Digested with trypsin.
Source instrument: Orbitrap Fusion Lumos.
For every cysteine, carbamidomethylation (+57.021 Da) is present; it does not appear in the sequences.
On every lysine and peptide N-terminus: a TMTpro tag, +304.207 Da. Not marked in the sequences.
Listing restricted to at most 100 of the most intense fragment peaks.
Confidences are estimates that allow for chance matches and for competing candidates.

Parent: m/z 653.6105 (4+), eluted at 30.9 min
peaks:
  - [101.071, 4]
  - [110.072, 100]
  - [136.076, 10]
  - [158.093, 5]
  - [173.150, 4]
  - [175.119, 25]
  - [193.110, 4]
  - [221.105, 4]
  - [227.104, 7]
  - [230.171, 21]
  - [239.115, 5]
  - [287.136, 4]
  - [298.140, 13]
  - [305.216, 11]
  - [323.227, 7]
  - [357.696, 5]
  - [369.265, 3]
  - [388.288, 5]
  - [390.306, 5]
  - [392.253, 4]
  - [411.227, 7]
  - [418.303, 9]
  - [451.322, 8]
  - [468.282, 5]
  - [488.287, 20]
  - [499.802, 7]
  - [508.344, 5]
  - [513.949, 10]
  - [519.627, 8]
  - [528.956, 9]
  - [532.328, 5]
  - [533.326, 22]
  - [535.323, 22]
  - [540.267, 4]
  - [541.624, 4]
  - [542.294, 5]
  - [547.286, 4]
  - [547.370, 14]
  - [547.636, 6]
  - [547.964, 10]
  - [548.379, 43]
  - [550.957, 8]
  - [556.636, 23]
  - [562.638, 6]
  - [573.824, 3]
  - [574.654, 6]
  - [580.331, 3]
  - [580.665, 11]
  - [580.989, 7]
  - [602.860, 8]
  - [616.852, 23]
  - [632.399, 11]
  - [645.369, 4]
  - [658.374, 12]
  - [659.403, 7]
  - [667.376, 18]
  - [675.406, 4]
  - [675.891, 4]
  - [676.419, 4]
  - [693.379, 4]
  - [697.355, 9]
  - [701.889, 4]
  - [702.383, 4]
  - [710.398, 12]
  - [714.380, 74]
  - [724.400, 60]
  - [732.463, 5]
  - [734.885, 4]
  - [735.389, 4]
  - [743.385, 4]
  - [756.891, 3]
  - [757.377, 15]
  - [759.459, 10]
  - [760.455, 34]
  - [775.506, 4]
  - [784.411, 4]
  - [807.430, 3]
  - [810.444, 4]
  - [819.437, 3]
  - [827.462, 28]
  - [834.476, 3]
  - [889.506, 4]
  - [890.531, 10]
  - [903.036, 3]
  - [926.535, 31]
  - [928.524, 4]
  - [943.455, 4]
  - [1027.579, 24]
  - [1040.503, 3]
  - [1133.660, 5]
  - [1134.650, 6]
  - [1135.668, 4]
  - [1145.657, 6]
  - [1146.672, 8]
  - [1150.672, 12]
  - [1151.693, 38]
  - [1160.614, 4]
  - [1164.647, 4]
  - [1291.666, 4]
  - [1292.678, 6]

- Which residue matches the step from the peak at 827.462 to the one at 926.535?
  Between the peaks lies a gap of 99.073, matching valine (V), for which the residue mass is 99.068.

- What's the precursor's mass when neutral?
  Multiplying (m/z − 1.00728) by 4 gives a neutral mass of 2610.413 Da.

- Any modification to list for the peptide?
  No, none.

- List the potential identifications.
  KTCAYTNHTVLPEALER - 99%

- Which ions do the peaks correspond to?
  110.072 [imm. H], 136.076 [imm. Y], 158.093 [y1-17], 175.119 [y1], 221.105 [int. HT-18], 227.104 [int. PE], 239.115 [int. HT], 287.136 [y2-17], 298.140 [int. PEA], 305.216 [intact tag], 357.696 [y6^2], 369.265 [b1^2], 411.227 [int. LPEA], 488.287 [y4], 499.802 [b3^2], 528.956 [b8^3], 535.323 [b4^2], 540.267 [int. PEALE], 562.638 [b9^3], 573.824 [y10-18^2], 616.852 [b5^2], 658.374 [b6-18^2], 667.376 [b6^2], 697.355 [y6-17], 714.380 [y6], 724.400 [b7^2], 784.411 [b8-17^2], 807.430 [y14^2], 810.444 [y7-17], 827.462 [y7], 926.535 [y8], 1027.579 [y9], 1164.647 [y10]

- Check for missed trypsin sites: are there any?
  The chain stayed uncut after K1, which makes 1.

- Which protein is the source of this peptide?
  Glycogen phosphorylase, muscle form (Pygm, Q9WUB3), residues 371 to 387 (other genes whose proteins hold it: 2).

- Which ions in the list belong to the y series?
  y1, y4, y6, y7, y8, y9, y10 and y14.